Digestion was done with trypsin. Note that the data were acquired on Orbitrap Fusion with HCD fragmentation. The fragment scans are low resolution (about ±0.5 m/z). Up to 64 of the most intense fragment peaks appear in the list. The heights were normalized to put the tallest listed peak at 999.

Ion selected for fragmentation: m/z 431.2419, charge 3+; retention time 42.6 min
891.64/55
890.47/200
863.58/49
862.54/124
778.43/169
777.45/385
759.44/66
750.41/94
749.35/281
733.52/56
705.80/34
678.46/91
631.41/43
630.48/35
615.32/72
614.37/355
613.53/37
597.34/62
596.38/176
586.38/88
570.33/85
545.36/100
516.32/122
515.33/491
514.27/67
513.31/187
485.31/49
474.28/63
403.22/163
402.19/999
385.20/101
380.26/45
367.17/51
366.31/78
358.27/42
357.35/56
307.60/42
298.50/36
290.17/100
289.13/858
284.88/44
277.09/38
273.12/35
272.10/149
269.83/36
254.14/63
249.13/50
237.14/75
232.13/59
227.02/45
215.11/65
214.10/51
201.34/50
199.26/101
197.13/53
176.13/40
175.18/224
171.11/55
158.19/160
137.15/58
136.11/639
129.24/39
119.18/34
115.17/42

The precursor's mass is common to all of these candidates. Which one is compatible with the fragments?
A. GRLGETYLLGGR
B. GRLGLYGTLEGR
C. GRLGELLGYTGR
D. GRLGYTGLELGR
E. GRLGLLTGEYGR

A
Matches among the b and y ions: 13 for A, 6 for B, 6 for C, 6 for D and 5 for E.

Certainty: confident
Peak labels: 136.11 (Y immonium), 158.19 (y1-NH3), 175.18 (y1), 197.13 (b2-NH3), 215.11 (y2-NH3), 232.13 (y2), 272.10 (y3-NH3), 289.13 (y3), 366.31 (b4-H2O), 385.20 (y4-NH3), 402.19 (y4), 403.22 (y4 13C), 485.31 (a5), 513.31 (b5), 514.27 (b5 13C), 515.33 (y5), 516.32 (y5 13C), 596.38 (b6-H2O), 614.37 (b6), 615.32 (b6 13C), 678.46 (y6), 759.44 (b7-H2O), 777.45 (b7), 778.43 (b7 13C), 890.47 (b8), 891.64 (b8 13C)